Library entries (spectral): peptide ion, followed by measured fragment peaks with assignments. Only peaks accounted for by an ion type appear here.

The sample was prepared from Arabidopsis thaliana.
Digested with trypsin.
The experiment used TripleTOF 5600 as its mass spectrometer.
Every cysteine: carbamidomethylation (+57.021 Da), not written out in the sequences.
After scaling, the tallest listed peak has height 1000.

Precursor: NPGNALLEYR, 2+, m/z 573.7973
251.118 = 429 [b(3)-H2O], 269.121 = 1000 [b(3)], 338.179 = 738 [y(2)], 580.320 = 637 [y(4)],
693.398 = 738 [y(5)], 764.418 = 503 [y(6)], 878.482 = 470 [y(7)], 935.478 = 891 [y(8)]
How sure: confident